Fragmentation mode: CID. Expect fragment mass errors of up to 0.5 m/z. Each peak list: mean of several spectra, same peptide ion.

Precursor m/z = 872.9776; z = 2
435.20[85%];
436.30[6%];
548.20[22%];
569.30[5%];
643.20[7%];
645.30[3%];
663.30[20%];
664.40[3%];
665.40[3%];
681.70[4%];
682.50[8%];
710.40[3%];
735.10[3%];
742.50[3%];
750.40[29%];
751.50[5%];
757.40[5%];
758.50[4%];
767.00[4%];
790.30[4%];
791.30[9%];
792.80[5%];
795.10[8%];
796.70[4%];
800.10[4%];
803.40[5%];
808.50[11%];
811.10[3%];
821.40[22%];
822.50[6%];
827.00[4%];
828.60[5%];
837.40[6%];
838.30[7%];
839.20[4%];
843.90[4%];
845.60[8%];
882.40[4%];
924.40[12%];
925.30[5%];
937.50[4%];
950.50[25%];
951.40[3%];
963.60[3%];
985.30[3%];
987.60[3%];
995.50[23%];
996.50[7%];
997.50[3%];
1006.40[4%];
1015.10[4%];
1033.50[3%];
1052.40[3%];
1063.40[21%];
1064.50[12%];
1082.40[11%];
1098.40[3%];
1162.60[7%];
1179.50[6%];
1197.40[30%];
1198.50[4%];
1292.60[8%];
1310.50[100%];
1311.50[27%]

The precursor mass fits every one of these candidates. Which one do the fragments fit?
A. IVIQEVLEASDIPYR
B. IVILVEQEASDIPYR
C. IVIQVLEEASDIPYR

Best fit: A
How many b and y ions does each candidate match? 17 for A, 14 for B and 14 for C.

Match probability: 99%
Ions assigned:
435.20: y3
548.20: y4
645.30: y5-H2O
663.30: y5
682.50: b6
750.40: y6
751.50: y6 iso1
803.40: y7-H2O
821.40: y7
822.50: y7 iso1
924.40: b8
925.30: b8 iso1
950.50: y8
951.40: y8 iso1
995.50: b9
996.50: b9 iso1
1063.40: y9
1082.40: b10
1162.60: y10
1179.50: b11-H2O
1197.40: b11
1198.50: b11 iso1
1292.60: b12-H2O
1310.50: b12
1311.50: b12 iso1